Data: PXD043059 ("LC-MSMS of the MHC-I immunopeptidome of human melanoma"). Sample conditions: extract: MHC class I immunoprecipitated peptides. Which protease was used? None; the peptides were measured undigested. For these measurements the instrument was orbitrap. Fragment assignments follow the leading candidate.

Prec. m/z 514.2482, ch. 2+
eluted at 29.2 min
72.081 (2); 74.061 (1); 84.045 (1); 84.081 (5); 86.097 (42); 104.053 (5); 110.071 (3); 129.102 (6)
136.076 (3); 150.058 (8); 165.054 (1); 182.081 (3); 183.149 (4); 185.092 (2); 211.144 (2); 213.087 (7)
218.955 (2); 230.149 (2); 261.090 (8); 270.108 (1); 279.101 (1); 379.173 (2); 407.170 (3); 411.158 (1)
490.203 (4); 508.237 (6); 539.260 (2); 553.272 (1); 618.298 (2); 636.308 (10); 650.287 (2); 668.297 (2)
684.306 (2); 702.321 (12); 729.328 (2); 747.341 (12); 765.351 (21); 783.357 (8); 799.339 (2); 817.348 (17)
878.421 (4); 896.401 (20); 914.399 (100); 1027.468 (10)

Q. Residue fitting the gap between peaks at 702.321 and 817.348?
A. The two peaks differ by 115.027; this matches aspartate (D), residue mass 115.027.

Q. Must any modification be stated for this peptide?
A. The answer is no.

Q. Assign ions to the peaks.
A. y8 (914.399); immonium L/I (86.097); y8-H2O (896.401); y7 (817.348); y6 (702.321); internal PDGHTK (636.308); y2-H2O (261.090); y1 (150.058); internal PD (213.087); y4 (508.237); immonium M (104.053); immonium K-NH3 (84.081); a2 (183.149); b8 (878.421); immonium H (110.071); internal TK (230.149); y7-H2O (799.339); b2 (211.144); y6-H2O (684.306); internal PD-CO (185.092); immonium T (74.061); immonium E-H2O (84.045); internal PDG (270.108); y2 (279.101); internal DGHT (411.158)

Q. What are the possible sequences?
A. IPDGHTKEM, very strong

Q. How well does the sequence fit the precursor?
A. +1.4 ppm, based on a calculated m/z of 514.2475.

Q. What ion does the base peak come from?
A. m/z 914.399 is due to y8, that is, the last 8 residues (PDGHTKEM), charge 1+.

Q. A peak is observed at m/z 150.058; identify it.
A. m/z 150.058 is identified as y1, representing the last residue (M), charge 1+.